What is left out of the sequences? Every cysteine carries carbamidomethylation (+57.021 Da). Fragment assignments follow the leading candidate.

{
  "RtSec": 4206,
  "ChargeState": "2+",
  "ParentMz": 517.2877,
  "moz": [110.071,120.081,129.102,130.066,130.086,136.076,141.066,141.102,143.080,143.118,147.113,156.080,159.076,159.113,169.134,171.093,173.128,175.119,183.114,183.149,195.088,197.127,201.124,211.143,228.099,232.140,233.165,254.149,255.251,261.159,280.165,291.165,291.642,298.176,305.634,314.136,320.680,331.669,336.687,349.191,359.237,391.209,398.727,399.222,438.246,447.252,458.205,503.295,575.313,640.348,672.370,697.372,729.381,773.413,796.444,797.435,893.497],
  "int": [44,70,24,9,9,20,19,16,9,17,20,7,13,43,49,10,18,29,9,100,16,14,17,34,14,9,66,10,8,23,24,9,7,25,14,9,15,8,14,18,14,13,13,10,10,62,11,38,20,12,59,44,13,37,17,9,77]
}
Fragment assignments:
175.119: y1 +R
359.237: y3 +LA
575.313: y5 +SE
672.370: y6 +P
336.687: y6^2
773.413: y7 +T
261.159: b2 +FI
233.165: a2
314.136: int PSE
399.222: int ITPS
120.081: immonium F
ID: FITPSELAR (firm)
Modifications: none
Theoretical neutral mass: 1032.5604 Da
Precursor mass error: +0.4 ppm
Matched intensity: 26%
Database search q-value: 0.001
Protein match: Ubiquinone biosynthesis O-methyltransferase (ubiG, Q1LQH9)

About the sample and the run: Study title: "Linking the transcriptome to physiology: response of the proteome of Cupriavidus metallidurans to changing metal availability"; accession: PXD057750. The biological source of the sample is Cupriavidus metallidurans CH34. Conditions of this sample: medium: Tris-buffered mineral salt medium with sodium gluconate. Peptides were produced with trypsin as the protease. Instrument: Orbitrap Exploris 480; fragmentation: HCD.